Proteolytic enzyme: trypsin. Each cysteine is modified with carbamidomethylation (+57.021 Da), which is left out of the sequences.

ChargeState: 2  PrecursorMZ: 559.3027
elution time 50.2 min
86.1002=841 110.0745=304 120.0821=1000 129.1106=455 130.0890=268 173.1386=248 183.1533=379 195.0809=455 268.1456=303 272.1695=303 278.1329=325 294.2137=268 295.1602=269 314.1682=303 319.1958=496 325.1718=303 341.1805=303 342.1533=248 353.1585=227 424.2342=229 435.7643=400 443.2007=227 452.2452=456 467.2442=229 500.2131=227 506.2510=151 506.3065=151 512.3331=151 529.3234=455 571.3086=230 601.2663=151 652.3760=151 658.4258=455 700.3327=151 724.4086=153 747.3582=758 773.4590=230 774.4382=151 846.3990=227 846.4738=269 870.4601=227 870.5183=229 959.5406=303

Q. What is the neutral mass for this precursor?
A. The neutral mass is 1116.591 Da, from (m/z − 1.00728) × 2.

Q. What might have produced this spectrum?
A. ASIVSAHGFTK
ID confidence: confident, 99%

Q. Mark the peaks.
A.
  86.10 immonium L/I
  110.07 immonium H
  120.08 immonium F
  130.09 y1-NH3
  272.17 b3
  295.16 y5++
  353.16 internal SAHG
  452.25 y4
  529.32 b6
  571.31 y5-H2O
  747.36 y7
  846.47 y8
  870.46 b9
  959.54 y9

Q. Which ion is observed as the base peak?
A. What appears at m/z 120.0821 is immonium F, namely the immonium ion of phenylalanine.